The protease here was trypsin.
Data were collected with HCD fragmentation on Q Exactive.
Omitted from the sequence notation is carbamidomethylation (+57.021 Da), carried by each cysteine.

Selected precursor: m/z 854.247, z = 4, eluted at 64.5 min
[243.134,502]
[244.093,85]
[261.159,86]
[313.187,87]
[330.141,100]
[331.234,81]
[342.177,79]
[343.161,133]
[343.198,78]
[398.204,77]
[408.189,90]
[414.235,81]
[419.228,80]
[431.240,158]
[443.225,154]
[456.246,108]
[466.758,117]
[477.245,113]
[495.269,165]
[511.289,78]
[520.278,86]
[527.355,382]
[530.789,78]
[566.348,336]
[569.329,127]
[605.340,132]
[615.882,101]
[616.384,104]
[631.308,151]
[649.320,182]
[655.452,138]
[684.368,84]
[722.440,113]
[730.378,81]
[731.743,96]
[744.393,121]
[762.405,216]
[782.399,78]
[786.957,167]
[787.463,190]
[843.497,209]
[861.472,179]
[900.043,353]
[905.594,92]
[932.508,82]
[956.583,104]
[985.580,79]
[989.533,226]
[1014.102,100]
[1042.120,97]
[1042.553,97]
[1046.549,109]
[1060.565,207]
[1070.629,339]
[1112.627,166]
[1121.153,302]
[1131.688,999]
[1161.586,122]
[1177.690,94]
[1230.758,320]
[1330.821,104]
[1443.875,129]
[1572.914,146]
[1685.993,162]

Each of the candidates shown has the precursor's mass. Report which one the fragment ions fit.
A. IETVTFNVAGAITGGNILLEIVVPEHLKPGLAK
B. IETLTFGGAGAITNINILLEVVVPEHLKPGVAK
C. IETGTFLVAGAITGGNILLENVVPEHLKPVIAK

IETGTFLVAGAITGGNILLENVVPEHLKPVIAK, choice C. How many b and y ions does each candidate match? 2 for A, 2 for B and 27 for C.

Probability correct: 0.99
Annotation: 243.134: b2+, 244.093: int. EN, 261.159: int. FL, 313.187: int. NVV, 330.141: int. TGGN, 331.234: y3+, 342.177: int. GGNI, 343.161: int. ENV, 343.198: int. GAIT, 419.228: int. GTFL, 456.246: int. LENV, 477.245: int. PEHL, 527.355: y5+, 566.348: y10++, 605.340: int. PEHLK, 615.882: y11++, 616.384: y11++ iso1, 631.308: b6-H2O+, 649.320: b6+, 655.452: y6+, 722.440: y13++, 744.393: b7-H2O+, 762.405: b7+, 786.957: y14++, 787.463: y14++ iso1, 843.497: y15++, 861.472: b8+, 900.043: y16++, 905.594: y8+, 932.508: b9+, 956.583: y17++, 989.533: b10+, 1042.120: y19++, 1042.553: b11-H2O+, 1060.565: b11+, 1070.629: y20++, 1112.627: y21-NH3++, 1121.153: y21++, 1131.688: y10+, 1177.690: y22++, 1230.758: y11+, 1443.875: y13+, 1572.914: y14+, 1685.993: y15+